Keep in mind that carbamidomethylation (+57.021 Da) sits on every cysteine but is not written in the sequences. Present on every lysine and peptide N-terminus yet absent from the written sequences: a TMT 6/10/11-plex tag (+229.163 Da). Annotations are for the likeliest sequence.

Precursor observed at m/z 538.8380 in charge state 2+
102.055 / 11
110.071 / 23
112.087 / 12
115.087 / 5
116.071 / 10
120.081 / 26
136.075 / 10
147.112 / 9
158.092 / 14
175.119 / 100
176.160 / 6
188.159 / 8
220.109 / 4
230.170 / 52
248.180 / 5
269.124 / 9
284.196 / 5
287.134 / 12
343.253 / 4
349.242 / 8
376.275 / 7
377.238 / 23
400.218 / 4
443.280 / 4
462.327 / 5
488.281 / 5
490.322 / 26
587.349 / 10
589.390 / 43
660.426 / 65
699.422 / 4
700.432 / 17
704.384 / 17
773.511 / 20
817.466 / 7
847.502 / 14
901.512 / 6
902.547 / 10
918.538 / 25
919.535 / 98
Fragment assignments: 175.119 y(1), 488.281 y(4), 587.349 y(5), 700.432 y(6), 377.238 b(1), 490.322 b(2), 589.390 b(3), 660.426 b(4), 773.511 b(5), 902.547 b(6), 158.092 y(1)-NH3, 287.134 y(2)-NH3, 400.218 y(3)-NH3, 349.242 a(1), 462.327 a(2), 284.196 internal-LVA, 102.055 immonium E, 112.087 immonium R-NH3, 120.081 immonium F, 230.170 intact tag
Best hit: FLVALER
Probability correct: 0.99
Chemical formula: C48[13C]4H86N11[15N]O12
Calculated mass: 1075.6593 Da
Mass error: +2.0 ppm
Bond coverage: 6 of 6
Species: Nematostella vectensis
Precursor neutral mass: 1075.661 Da

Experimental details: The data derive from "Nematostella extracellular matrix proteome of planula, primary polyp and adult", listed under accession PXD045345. The sample material stems from Nematostella vectensis. Conditions of this sample: material: decellularized mesoglea (extracellular matrix). Protease for the digest: trypsin. The peptides were measured on Q Exactive.